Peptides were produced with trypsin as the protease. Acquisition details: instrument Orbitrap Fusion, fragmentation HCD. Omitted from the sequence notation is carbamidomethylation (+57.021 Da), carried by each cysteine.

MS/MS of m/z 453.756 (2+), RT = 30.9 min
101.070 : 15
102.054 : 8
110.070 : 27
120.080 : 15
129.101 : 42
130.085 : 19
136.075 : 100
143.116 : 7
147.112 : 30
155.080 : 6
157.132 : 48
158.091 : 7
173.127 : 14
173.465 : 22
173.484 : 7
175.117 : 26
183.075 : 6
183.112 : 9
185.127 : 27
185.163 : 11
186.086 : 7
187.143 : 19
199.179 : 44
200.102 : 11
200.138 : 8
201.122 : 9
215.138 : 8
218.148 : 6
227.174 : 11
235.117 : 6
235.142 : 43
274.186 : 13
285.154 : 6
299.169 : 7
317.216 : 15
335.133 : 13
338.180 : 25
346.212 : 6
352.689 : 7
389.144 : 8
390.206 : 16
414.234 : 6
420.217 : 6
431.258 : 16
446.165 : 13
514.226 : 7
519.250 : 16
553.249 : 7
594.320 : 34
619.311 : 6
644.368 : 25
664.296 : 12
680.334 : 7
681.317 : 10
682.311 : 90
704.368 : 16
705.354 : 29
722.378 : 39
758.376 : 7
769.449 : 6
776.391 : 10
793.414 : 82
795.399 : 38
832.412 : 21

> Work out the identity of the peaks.
ion	m/z
imm. Q	101.070
y1-H2O	129.101
y1-NH3	130.085
imm. Y	136.075
y1	147.112
a2	157.132
b2	185.127
internal-NGI	285.154
y3	317.216
internal-YNG	335.133
y4-NH3	414.234
y4	431.258
y5	594.320
y6-NH3	705.354
y6	722.378
y7-NH3	776.391
y7	793.414

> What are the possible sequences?
IAQYNGIK
Confidence: 0.99

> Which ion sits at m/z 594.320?
The ion observed at m/z 594.320 is y5. It represents the last 5 residues (YNGIK), charge 1+.

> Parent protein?
Alpha-actinin-4 isoform X2 (ROHU_006210, A0A498MXB9), residues 927 to 934; the same sequence is also encoded elsewhere (other genes: 1).

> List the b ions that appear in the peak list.
b2.

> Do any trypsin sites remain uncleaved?
Zero missed sites.